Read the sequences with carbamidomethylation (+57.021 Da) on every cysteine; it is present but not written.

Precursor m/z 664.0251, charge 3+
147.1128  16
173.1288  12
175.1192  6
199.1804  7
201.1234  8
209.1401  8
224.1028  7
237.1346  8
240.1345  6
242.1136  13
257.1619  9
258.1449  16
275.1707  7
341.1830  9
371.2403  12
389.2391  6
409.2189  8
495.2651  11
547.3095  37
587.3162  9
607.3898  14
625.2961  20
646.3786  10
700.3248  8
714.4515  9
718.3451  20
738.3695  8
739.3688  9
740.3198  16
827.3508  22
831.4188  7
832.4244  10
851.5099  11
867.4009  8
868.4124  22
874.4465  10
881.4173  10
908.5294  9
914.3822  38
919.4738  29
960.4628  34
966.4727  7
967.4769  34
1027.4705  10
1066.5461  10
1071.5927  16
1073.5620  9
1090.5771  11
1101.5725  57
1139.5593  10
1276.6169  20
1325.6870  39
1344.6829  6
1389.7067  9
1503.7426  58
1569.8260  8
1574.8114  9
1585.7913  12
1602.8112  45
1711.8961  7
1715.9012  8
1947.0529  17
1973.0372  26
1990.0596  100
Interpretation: (carb)-RPIHVASDYGHLNVIQK
Probability correct: 80%
Measured neutral mass: 1989.053 Da
What each peak is:
147.1128  16 y1
173.1288  12 ?
175.1192  6 ?
199.1804  7 ?
201.1234  8 ?
209.1401  8 ?
224.1028  7 ?
237.1346  8 ?
240.1345  6 ?
242.1136  13 ?
257.1619  9 y2-18
258.1449  16 y2-17
275.1707  7 y2
341.1830  9 ?
371.2403  12 ?
389.2391  6 ?
409.2189  8 ?
495.2651  11 ?
547.3095  37 b4
587.3162  9 ?
607.3898  14 ?
625.2961  20 ?
646.3786  10 b5
700.3248  8 ?
714.4515  9 y6
718.3451  20 ?
738.3695  8 ?
739.3688  9 ?
740.3198  16 ?
827.3508  22 ?
831.4188  7 ?
832.4244  10 ?
851.5099  11 y7
867.4009  8 ?
868.4124  22 ?
874.4465  10 ?
881.4173  10 ?
908.5294  9 y8
914.3822  38 ?
919.4738  29 b8
960.4628  34 ?
966.4727  7 ?
967.4769  34 ?
1027.4705  10 ?
1066.5461  10 ?
1071.5927  16 y9
1073.5620  9 ?
1090.5771  11 ?
1101.5725  57 ?
1139.5593  10 b10
1276.6169  20 b11
1325.6870  39 ?
1344.6829  6 y12
1389.7067  9 b12
1503.7426  58 b13
1569.8260  8 ?
1574.8114  9 a14
1585.7913  12 b14-17
1602.8112  45 b14
1711.8961  7 ?
1715.9012  8 b15
1947.0529  17 ?
1973.0372  26 ?
1990.0596  100 prec

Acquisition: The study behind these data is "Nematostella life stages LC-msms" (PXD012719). Sample organism: Nematostella vectensis. Peptides were produced with trypsin as the protease. Mass spectrometer used: Q Exactive. These are deconvoluted peaks, so an ion of higher charge, the precursor included, can appear at its 1+ m/z.